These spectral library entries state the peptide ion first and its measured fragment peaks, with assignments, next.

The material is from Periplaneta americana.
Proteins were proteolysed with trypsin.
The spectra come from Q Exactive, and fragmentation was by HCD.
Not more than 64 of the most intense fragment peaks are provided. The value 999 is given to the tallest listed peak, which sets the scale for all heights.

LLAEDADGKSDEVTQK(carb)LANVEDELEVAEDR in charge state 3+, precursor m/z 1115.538
127.087 506
129.103 60
175.119 210 y1
199.181 313 a2
227.175 315 b2
230.114 94 int(TQ)
290.146 220 y2
298.212 152 b3
300.165 65 int(QK(carb))
316.114 55 int(AED)
384.188 76
401.214 88 int(TQK(carb))
419.190 231 y3
427.254 60 b4
490.226 605 y4
542.282 88 b5
589.296 346 y5
713.833 78 b14-H2O^2
718.336 323 y6
728.341 130 b7
777.865 90 b15-H2O^2
786.869 93 b15^2
815.872 65
831.423 220 y7
832.411 85
850.413 58
850.910 83
854.904 72
863.912 298 b16-NH3^2
872.424 256 b16^2
913.457 78 b9
920.445 57 b17-NH3^2
942.444 89 y8-H2O
942.966 69
960.461 215 y8
1000.483 92 b10
1049.543 128
1050.031 140
1062.526 162 b20-NH3^2
1071.026 62 b20^2
1071.551 105
1075.492 404 y9
1095.522 70
1101.188 88
1186.517 146 y10-H2O
1204.535 999 y10
1214.502 81
1244.573 114 b12
1303.604 391 y11
1325.603 57
1343.639 307 b13
1345.618 73
1400.620 104 y12-NH3
1417.646 634 y12
1419.617 63
1444.667 99 b14
1445.647 81
1471.627 92
1488.680 615 y13
1500.632 60
1572.763 136
1573.711 59
1589.763 249
1601.774 265 y14
Est. probability: 0.90

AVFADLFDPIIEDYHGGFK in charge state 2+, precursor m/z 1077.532
110.071 44 immonium H
120.081 348 immonium F
129.103 57 y1-H2O
141.729 28
141.740 47
143.119 78 a2
171.113 174 b2
186.124 28
201.124 26 int(DL-CO)
219.113 83 int(FA)
228.135 83
229.119 40 int(DL)
273.160 95
300.154 85 int(ADL)
318.182 278 b3
332.195 70
334.140 498 int(FAD)
341.217 25
346.177 25
371.192 55
376.186 75 int(DLF)
386.244 27
389.219 80 b4
405.178 44
408.225 111 y4
419.228 72
431.264 45
433.208 58 int(VFAD)
447.224 98 int(FADL)
470.260 64
486.234 73 b5-H2O
504.245 292 b5
518.258 128
545.282 204 y5
562.249 44
572.308 72
589.334 77 a6
594.287 26
606.290 51
617.328 222 b6
638.321 51 y11^2
638.820 52 y11^2 M+1
665.335 40
708.346 203 y6
709.335 107
823.372 89 y7
868.416 66
925.440 58
952.421 154 y8
953.413 57
982.465 51
983.451 28
1065.507 153 y9
1066.489 74
1129.526 26
1257.607 47
1258.627 25 y11-NH3
1275.638 999 y11
1390.669 346 y12
1537.738 242 y13
1650.774 61
1651.816 45
1765.856 84 y15
1766.803 54
Est. probability: 0.99